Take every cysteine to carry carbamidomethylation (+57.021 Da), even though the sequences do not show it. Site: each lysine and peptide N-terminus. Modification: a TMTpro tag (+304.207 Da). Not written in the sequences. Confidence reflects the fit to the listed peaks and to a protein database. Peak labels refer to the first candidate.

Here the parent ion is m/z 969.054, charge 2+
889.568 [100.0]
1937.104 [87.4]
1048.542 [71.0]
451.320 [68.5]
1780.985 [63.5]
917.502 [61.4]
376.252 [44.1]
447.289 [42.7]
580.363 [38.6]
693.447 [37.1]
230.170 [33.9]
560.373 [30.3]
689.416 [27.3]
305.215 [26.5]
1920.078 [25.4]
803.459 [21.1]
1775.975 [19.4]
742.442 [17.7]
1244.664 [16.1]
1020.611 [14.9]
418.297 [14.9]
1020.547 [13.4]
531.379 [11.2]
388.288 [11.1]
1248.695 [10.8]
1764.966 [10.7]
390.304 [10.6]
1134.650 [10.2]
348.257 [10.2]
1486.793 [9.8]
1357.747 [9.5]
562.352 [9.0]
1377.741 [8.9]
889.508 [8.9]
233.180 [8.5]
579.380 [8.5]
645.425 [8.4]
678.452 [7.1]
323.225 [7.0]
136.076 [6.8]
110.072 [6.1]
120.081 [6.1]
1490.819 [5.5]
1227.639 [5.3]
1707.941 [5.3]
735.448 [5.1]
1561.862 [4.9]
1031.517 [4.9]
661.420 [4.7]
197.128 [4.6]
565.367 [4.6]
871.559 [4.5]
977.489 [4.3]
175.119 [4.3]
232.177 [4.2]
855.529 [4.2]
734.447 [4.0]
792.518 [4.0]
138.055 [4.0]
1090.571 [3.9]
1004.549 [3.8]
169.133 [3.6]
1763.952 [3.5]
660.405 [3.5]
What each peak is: y5 = 889.568, precursor = 1937.104, b7 = 1048.542, y1 = 451.320, b6 = 917.502, b1 = 376.252, b2 = 447.289, y2 = 580.363, y3 = 693.447, b3 = 560.373, b4 = 689.416, cleaved tag = 305.215, b5 = 803.459, b9 = 1244.664, y6 = 1020.611, a7 = 1020.547, y8 = 1248.695, y7 = 1134.650, a1 = 348.257, b11 = 1486.793, b10 = 1357.747, y2-H2O = 562.352, y9 = 1377.741, a6 = 889.508, y10 = 1490.819, b9-NH3 = 1227.639, y11 = 1561.862, b7-NH3 = 1031.517, a4 = 661.420, internal PV = 197.128, y5-H2O = 871.559, y4 = 792.518, internal PV-CO = 169.133
Call: AALENNMPVIEK
Estimated confidence: secure
Modified residues: only the fixed ones; Bonds covered: 11 of 11; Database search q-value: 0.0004; Protein: Ankyrin repeat domain-containing protein 1 (ANKRD1, A0A9F2MYA0); Position in protein: 127-138; Organism: Python bivittatus; Residues whose order the peaks leave open: none

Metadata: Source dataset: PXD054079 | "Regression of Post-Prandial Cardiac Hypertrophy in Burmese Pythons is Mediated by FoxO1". The sample material stems from Python bivittatus. The sample: material: heart ventricle tissue; mixed: pooled feeding timepoints (TMT multiplex). Protease used: trypsin. Acquisition instrument: Q Exactive HF-X. The peak lists were processed by MaxQuant, which moves fragments of known charge to their 1+ m/z.